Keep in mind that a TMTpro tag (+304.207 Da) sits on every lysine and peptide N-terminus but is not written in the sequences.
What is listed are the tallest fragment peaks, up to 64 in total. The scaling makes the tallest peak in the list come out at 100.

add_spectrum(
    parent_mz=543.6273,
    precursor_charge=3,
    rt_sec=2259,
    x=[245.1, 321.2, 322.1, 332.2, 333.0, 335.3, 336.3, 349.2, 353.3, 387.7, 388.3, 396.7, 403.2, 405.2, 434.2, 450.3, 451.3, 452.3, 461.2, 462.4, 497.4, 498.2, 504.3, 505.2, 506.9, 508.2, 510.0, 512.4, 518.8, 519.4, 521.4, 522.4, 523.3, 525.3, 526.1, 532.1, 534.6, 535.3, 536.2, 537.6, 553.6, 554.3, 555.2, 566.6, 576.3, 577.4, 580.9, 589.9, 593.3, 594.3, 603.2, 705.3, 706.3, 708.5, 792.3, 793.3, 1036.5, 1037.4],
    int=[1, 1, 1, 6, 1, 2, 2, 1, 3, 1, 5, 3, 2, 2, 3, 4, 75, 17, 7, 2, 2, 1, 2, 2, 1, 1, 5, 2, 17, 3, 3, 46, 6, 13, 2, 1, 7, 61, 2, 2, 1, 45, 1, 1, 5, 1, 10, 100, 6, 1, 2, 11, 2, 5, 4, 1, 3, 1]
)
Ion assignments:
451.3 → y1
522.4 → y2
593.3 → y3
708.5 → y4
505.2 → b2
576.3 → b3
705.3 → b4
792.3 → b5
396.7 → b5++
461.2 → b6++
518.8 → b7++
554.3 → b8++
589.9 → b9++
580.9 → b9-H2O++
537.6 → parent-H2O+++
452.3 → y1 13C
523.3 → y2 13C
577.4 → b3 13C
594.3 → y3 13C
706.3 → b4 13C
793.3 → b5 13C
Candidate sequences:
1) EAAESEDAAK (99%)
Monoisotopic mass: 1627.8550 Da
Precursor mass error: +3.1 ppm
Intensity explained: 71%
Bonds covered: 8 of 9
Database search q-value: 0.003
Protein: Large ribosomal subunit protein eL13 (RpL13, P41126)
Residues whose order the peaks leave open: E1-A2

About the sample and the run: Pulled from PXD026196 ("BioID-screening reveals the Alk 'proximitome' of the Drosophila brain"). organism=Drosophila melanogaster. Experimental condition: material: larval brain; extract: streptavidin pull-down of biotinylated proteins. Peptides were produced with trypsin as the protease. Instrument: Orbitrap Fusion Lumos (fragmentation by CID). Expect fragment mass errors of up to 0.5 m/z.